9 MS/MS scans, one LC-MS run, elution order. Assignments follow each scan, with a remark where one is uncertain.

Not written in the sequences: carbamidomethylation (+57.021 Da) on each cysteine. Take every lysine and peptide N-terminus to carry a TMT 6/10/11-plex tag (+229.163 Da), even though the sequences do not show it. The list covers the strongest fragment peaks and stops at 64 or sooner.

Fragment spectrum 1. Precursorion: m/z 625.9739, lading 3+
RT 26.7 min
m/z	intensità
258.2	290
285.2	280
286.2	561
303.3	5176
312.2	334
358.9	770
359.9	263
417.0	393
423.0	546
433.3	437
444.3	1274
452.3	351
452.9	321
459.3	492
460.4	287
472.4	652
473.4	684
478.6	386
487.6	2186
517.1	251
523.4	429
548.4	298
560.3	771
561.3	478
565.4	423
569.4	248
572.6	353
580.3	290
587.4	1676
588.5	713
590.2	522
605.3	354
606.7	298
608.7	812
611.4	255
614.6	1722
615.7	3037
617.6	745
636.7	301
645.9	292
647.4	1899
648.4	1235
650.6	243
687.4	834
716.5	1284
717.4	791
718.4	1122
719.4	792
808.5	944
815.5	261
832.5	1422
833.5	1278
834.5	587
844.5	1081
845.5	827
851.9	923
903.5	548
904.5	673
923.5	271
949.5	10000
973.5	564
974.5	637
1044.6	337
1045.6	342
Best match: EIDEQEANASTFHR (99%)
Bonds covered: 12 of 13 | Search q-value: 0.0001
Labelled peaks: y2 at 312.2; a2 at 444.3; y8++ at 452.3; y3 at 459.3; b2 at 472.4; b6++ at 487.6; y4 at 560.3; b3 at 587.4; b3 isotope at 588.5; b9++ at 615.7; y5 at 647.4; b4 at 716.5; y6 at 718.4; y7 at 832.5; b5 at 844.5; b13++ at 851.9; y8 at 903.5; b6 at 973.5; b7 at 1044.6

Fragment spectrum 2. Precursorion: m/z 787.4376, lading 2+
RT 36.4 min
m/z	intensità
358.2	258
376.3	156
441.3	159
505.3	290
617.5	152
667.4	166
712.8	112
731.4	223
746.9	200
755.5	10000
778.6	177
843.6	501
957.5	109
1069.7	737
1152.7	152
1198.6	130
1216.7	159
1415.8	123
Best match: QM[Oxidation]PEPEQLK (99%)
Bonds covered: 5 of 8 | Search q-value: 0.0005
Labelled peaks: y1 at 376.3; b2 at 505.3; y3 at 617.5; b4 at 731.4; y5 at 843.6; b6 at 957.5; y7 at 1069.7; y8 at 1216.7

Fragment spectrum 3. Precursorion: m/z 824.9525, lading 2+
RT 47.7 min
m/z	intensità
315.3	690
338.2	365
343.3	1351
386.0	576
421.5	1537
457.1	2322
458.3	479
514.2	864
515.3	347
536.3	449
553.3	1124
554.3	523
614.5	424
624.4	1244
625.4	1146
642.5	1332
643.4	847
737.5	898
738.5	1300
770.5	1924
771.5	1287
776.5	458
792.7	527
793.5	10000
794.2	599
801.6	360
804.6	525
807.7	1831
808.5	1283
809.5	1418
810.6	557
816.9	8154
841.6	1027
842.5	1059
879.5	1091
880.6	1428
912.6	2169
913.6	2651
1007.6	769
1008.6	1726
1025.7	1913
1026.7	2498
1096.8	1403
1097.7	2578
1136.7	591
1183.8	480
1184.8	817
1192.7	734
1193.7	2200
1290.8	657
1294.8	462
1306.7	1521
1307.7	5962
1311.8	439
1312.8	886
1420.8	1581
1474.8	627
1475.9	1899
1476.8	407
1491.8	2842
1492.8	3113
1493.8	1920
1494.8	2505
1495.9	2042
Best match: LNGQQAALASQYR (99%)
Bonds covered: 11 of 12 | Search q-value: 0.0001
Labelled peaks: a1 at 315.3; y2 at 338.2; b1 at 343.3; y4-NH3 at 536.3; y4 at 553.3; y4 isotope at 554.3; a4 at 614.5; y5 or b4-H2O at 624.4; b4 at 642.5; y6 at 737.5; b5 at 770.5; y7 at 808.5; p-NH3++ at 816.9; b6 at 841.6; y8 at 879.5; b7 at 912.6; b8-NH3 at 1008.6; b8 at 1025.7; b9 at 1096.8; b10 at 1183.8; y11 at 1192.7; b11-NH3 at 1294.8; y12 at 1306.7; b11 at 1311.8; b12 at 1474.8

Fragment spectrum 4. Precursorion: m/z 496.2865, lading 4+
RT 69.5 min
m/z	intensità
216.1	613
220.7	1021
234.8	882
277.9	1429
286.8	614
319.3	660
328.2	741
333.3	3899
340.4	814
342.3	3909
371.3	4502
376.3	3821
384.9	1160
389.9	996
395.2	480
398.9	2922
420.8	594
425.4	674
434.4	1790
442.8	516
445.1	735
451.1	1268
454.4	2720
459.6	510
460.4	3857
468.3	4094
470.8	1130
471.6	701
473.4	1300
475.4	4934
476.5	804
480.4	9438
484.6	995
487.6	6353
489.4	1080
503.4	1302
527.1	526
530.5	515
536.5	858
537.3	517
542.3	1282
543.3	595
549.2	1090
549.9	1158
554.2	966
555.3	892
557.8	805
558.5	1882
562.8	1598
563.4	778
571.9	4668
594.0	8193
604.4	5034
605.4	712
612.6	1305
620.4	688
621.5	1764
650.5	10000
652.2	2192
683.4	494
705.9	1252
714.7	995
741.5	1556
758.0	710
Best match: THSQLAQFVHEVK (99%)
Bonds covered: 10 of 12 | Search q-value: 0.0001
Labelled peaks: b2++ at 234.8; b4++ at 342.3; y4++ at 371.3; y1 at 376.3; b5++ at 398.9; y5++ at 420.8; b6++ at 434.4; b10+++ at 460.4; b2 at 468.3; y2 at 475.4; y2 isotope at 476.5; b7-H2O++ at 489.4; y7++ at 558.5; b8-H2O++ at 562.8; b8++ at 571.9; y8++ at 594.0; y3 at 604.4; y3 isotope at 605.4; b9-H2O++ at 612.6; b9++ at 621.5; y9++ at 650.5; b4 at 683.4; y10++ at 714.7; y4 at 741.5; y11++ at 758.0

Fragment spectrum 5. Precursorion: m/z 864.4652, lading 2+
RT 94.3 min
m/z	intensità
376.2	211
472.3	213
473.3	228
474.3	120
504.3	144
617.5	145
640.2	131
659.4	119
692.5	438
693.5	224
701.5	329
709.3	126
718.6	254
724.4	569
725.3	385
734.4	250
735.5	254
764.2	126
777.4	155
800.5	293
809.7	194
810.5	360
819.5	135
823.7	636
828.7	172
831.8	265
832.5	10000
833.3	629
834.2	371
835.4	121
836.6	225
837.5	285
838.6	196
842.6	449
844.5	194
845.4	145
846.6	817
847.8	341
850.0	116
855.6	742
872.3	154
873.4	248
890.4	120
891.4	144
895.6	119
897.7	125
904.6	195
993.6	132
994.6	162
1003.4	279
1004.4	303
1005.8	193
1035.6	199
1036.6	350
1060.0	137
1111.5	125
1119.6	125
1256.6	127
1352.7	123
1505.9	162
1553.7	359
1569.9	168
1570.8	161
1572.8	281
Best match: TMM[Oxidation]NTWTLQK (50%) / TM[Oxidation]MNTWTLQK (40%)
Labelled peaks for the first candidate: y1 at 376.2; y4-NH3 at 701.5; y4 at 718.6; p-H2O++ at 855.6

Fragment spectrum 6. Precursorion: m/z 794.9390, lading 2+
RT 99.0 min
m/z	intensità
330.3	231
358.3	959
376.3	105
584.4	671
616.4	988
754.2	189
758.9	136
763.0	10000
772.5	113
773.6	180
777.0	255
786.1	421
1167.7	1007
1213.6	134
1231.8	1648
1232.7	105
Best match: QPPM[Oxidation]FSPLISAR (60%)
Labelled peaks: a1 at 330.3; b1 at 358.3; y11++ at 616.4; p-H2O++ at 786.1; y11-H2O at 1213.6; y11 at 1231.8; y11 isotope at 1232.7

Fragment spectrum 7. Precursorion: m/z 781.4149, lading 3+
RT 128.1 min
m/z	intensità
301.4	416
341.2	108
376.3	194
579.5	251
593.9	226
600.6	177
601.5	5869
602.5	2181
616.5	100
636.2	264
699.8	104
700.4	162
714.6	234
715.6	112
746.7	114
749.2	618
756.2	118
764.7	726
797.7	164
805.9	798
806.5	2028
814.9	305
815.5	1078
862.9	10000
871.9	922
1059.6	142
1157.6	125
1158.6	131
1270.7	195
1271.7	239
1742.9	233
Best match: YQEYTNELQETLPQK (90%)
Bonds covered: 6 of 14 | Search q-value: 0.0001
Labelled peaks: y3++ at 301.4; y1 at 376.3; b7++ at 579.5; y3 at 601.5; y3 isotope at 602.5; b8++ at 636.2; y4 at 714.6; y4 isotope at 715.6; b10++ at 764.7; b11-H2O++ at 805.9; b11++ at 814.9; y5 at 815.5; b12-H2O++ at 862.9; b12++ at 871.9; b7 at 1157.6; b8 at 1270.7

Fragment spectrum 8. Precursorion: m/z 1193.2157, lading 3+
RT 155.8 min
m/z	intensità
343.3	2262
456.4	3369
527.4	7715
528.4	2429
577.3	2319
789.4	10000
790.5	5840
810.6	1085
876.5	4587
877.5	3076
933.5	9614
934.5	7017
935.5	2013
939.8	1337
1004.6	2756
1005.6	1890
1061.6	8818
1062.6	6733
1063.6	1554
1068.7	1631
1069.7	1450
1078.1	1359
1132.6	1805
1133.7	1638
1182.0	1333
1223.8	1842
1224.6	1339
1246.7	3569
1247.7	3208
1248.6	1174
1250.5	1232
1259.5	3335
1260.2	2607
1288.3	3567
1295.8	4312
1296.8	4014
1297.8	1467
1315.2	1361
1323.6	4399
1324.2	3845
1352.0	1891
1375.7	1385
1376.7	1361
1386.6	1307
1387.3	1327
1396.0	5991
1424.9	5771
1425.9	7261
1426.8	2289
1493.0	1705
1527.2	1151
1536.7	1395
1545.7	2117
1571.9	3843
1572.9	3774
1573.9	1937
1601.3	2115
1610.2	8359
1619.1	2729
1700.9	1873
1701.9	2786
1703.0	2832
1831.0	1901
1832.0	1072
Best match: ILAPGEEENLEFEEDEEEGGAGAGSPDSFPAR (99%)
Bonds covered: 18 of 31 | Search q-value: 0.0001
Labelled peaks: y3 at 343.3; b2 at 456.4; b3 at 527.4; b3 isotope at 528.4; y5 at 577.3; y7 at 789.4; y7 isotope at 790.5; b6 at 810.6; y8 at 876.5; y8 isotope at 877.5; y9 at 933.5; y9 isotope at 934.5; y19++ or b7 at 939.8; y10 at 1004.6; y10 isotope at 1005.6; y11 at 1061.6; y11 isotope at 1062.6; b8 at 1068.7; y12 at 1132.6; y12 isotope at 1133.7; b20++ at 1223.8; y14 at 1246.7; y14 isotope at 1247.7; b21++ at 1259.5; b10 at 1295.8; b10 isotope at 1296.8; b23++ at 1323.6; b24++ at 1352.0; y15 at 1375.7; y15 isotope at 1376.7; b11 at 1424.9; b12 at 1571.9; b12 isotope at 1572.9; b13 at 1700.9

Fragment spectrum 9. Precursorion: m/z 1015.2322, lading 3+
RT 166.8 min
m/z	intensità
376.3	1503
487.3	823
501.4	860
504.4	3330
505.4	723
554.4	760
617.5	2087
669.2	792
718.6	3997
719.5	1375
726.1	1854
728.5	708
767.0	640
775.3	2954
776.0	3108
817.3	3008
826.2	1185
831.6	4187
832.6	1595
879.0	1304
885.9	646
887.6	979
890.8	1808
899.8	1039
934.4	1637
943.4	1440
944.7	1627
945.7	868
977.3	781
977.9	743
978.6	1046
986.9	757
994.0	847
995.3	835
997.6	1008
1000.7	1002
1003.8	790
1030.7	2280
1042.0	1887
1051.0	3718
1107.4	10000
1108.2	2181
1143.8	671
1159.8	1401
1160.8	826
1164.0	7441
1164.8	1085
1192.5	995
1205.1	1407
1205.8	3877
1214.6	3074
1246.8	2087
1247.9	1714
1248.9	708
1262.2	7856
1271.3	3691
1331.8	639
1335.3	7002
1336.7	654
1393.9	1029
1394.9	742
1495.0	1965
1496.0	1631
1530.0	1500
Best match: EQLQHLETQNVTFSSQILTLQK (99%)
Bonds covered: 17 of 21 | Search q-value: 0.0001
Labelled peaks: y1 at 376.3; b2 at 487.3; y2 at 504.4; y2 isotope at 505.4; b7++ at 554.4; y3 at 617.5; b9++ at 669.2; y4 at 718.6; y4 isotope at 719.5; b10++ at 726.1; b4 at 728.5; b11++ at 775.3; b12-H2O++ at 817.3; b12++ at 826.2; y5 at 831.6; y5 isotope at 832.6; b13-H2O++ at 890.8; b13++ at 899.8; b14++ at 943.4; y6 at 944.7; y6 isotope at 945.7; b6 at 978.6; b15++ at 986.9; b16++ at 1051.0; b17++ at 1107.4; y8 at 1159.8; y8 isotope at 1160.8; b18++ at 1164.0; b19-H2O++ at 1205.1; b19++ at 1214.6; y9 at 1246.8; y9 isotope at 1247.9; b9 at 1336.7; y10 at 1393.9; y10 isotope at 1394.9; y11 at 1495.0; y11 isotope at 1496.0

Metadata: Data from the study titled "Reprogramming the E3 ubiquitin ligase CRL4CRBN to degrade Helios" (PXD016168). Organism: Homo sapiens. Sample conditions: run type: fraction series; strain: Jurkat; material: cells; health: T-cell acute lymphoblastic leukemia cell line; time: 4 hours; tmt channels: vehicle (DMSO) x3, ALV1 1 µM, ALV2 1 µM; fraction: 11. For digestion, trypsin was used. Instrument: Orbitrap Fusion Lumos (fragmentation by CID). Expect fragment mass errors of up to 0.5 m/z.